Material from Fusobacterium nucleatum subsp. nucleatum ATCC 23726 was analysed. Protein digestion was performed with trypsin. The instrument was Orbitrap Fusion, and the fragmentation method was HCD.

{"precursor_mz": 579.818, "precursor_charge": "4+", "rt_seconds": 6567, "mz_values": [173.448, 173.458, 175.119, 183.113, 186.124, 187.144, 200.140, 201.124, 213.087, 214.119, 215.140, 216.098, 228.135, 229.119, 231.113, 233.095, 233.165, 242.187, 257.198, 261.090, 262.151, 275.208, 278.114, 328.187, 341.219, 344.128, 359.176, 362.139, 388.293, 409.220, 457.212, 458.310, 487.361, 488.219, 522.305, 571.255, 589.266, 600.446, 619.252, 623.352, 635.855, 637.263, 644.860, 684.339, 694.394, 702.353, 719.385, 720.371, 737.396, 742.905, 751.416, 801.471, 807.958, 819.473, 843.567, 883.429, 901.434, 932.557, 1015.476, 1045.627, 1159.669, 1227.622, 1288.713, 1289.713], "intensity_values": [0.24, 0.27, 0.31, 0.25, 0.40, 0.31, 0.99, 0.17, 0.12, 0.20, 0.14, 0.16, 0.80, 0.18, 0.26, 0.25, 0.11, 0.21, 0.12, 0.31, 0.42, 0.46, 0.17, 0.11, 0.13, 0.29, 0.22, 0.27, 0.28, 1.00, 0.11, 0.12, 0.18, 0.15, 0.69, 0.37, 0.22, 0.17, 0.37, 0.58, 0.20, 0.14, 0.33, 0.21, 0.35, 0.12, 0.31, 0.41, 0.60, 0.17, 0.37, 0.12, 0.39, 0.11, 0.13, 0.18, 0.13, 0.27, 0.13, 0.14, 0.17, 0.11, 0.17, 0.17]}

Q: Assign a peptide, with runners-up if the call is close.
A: NLMETILNVENSDKDIVIKK
Match probability: 0.99

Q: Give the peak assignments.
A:
200.14: a2
228.14: b2
275.21: y2
807.96: y14^2+
751.42: y13^2+
571.26: b5-H2O
694.39: y12^2+
644.86: y11^2+
344.13: int MET-H2O
388.29: y3
362.14: int MET
589.27: b5
359.18: b3
684.34: b6-H2O
635.86: y11-H2O^2+
487.36: y4
1159.67: y10
1289.71: y11 13C
742.91: y13-NH3^2+
600.45: y5
1288.71: y11
488.22: b4
1045.63: y9
843.57: y7
341.22: int ILN
702.35: b6
257.20: y2-H2O
328.19: int DIV